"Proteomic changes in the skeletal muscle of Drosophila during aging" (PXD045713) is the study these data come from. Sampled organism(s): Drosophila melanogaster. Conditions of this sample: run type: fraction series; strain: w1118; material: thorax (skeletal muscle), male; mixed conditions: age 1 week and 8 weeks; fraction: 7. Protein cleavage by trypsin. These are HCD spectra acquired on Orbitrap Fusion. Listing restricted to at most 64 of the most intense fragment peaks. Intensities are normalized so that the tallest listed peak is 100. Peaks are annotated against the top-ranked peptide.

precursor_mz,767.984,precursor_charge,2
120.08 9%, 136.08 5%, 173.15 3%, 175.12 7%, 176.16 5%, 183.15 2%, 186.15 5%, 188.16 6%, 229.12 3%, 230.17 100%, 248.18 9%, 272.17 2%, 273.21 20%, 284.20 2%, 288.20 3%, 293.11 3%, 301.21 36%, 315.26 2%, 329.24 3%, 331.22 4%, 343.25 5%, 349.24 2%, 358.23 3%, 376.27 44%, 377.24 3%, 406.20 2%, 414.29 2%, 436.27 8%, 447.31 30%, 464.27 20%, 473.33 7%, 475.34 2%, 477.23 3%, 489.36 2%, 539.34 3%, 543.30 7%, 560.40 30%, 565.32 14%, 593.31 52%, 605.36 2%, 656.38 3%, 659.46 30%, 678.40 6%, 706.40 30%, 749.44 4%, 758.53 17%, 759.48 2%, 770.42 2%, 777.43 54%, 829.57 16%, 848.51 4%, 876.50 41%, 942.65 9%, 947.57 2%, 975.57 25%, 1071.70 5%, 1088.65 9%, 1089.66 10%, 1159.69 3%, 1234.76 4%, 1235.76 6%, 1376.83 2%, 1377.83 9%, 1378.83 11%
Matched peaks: 376.27 is y1; 447.31 is y2; 560.40 is y3; 659.46 is y4; 758.53 is y5; 829.57 is y6; 942.65 is y7; 1071.70 is y8; 1234.76 is y9; 301.21 is b1; 464.27 is b2; 593.31 is b3; 706.40 is b4; 777.43 is b5; 876.50 is b6; 975.57 is b7; 1088.65 is b8; 1159.69 is b9; 273.21 is a1; 436.27 is a2; 565.32 is a3; 678.40 is a4; 749.44 is a5; 848.51 is a6; 947.57 is a7; 284.20 is internal LAV; 293.11 is internal YE; 406.20 is internal YEL; 477.23 is internal YELA; 136.08 is imm Y; 230.17 is cleaved tag; 1089.66 is b8 isotope; 1235.76 is y9 isotope
Candidate: (tmt)-AYELAVVLAK(tmt) 99%
Modifications: a TMT 6/10/11-plex tag on the N-terminus and a TMT 6/10/11-plex tag on K10 | Explained intensity: 83% | Bonds covered: 9 of 9 | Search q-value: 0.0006 | Protein match: 26S proteasome non-ATPase regulatory subunit 5 (CG12096, Q9VYG1) | Position in protein: 191-200 | Taxon: Drosophila melanogaster | Order not shown by the fragments: none